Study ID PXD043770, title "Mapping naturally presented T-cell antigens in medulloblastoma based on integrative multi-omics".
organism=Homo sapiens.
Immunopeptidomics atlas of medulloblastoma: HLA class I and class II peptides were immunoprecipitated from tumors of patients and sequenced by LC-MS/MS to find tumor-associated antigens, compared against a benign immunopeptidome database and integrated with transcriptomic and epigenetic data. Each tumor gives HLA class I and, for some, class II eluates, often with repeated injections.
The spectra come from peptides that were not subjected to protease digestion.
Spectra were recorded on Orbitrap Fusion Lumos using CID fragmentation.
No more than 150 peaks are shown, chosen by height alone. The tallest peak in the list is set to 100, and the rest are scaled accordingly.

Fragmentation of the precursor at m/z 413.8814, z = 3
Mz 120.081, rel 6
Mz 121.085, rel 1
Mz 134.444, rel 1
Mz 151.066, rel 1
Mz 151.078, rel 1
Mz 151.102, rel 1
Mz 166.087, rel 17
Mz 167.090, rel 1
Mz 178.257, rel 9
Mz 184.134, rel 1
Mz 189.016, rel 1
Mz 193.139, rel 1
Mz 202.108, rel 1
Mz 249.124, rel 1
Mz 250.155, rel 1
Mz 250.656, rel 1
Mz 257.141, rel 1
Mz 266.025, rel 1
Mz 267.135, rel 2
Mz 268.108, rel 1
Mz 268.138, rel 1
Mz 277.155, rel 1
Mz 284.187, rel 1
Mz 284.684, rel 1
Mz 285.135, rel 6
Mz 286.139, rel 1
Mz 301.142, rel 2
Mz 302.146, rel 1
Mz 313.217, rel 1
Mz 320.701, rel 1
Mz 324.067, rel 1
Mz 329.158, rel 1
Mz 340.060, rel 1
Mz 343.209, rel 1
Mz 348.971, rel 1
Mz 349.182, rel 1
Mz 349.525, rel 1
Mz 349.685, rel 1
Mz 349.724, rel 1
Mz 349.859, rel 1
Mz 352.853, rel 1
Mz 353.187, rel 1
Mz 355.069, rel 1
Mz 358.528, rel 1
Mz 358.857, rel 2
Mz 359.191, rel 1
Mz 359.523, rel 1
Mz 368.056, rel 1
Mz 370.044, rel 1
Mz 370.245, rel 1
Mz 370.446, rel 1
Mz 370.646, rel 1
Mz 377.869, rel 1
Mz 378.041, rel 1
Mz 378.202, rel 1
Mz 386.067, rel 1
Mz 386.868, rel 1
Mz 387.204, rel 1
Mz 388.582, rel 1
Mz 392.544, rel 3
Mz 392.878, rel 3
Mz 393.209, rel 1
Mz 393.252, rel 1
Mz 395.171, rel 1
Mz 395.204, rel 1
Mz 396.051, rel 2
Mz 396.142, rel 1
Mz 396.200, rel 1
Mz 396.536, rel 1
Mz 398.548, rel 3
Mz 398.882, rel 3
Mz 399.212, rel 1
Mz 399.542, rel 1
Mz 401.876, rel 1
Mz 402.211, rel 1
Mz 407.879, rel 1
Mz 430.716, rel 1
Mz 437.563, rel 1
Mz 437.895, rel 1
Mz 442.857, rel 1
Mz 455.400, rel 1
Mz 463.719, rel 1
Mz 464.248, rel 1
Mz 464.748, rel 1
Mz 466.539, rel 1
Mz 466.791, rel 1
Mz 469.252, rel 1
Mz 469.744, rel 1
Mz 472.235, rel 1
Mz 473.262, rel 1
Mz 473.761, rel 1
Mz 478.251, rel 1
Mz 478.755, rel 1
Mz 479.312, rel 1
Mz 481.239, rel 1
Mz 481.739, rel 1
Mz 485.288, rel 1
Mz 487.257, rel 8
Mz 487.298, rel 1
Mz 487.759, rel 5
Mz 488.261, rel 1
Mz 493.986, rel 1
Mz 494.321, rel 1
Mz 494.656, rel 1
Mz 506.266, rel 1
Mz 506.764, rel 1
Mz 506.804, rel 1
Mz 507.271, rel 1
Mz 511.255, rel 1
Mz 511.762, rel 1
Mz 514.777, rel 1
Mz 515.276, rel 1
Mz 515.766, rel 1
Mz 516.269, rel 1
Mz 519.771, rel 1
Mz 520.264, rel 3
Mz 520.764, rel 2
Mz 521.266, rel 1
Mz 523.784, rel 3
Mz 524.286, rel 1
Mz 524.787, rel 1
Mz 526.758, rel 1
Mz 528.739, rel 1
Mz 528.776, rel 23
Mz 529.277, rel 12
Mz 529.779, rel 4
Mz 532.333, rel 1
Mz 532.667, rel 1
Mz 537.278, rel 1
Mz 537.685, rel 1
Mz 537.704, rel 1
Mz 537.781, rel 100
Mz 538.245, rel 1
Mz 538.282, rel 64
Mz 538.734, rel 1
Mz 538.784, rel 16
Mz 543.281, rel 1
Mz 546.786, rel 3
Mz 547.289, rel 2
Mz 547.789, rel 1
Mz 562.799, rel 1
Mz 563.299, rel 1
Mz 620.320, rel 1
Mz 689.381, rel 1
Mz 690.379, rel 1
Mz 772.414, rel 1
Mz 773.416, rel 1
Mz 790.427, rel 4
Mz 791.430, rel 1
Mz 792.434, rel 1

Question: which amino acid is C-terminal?
Phenylalanine, i.e. F.

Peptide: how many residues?
Residues: 9.

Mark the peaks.
120.081 immonium F
121.085 immonium F iso1
166.087 y1
167.090 y1 iso1
249.124 y2-H2O
257.141 a2
267.135 y2
268.138 y2 iso1
277.155 internal-YL
285.135 b2
286.139 b2 iso1
349.182 b5(2+)
349.685 b5(2+) iso1
378.202 internal-YLT
396.200 b3-NH3
407.879 p-H2O(3+)
430.716 b6(2+)
469.252 y7-H2O(2+)
469.744 y7-NH3(2+)
487.257 b7(2+)
487.759 b7(2+) iso1
488.261 b7(2+) iso2
528.776 b8-H2O(2+)
529.277 b8-H2O(2+) iso1
529.779 b8-H2O(2+) iso2
537.781 b8(2+)
538.282 b8(2+) iso1
538.784 b8(2+) iso2
543.281 y4
546.786 y8(2+)
547.289 y8(2+) iso1
547.789 y8(2+) iso2
620.320 p(2+)

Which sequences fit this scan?
FHKFHYLTF
Conf.: very strong

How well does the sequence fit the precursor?
The calculated m/z comes out at 413.8818, for an error of -1.0 ppm.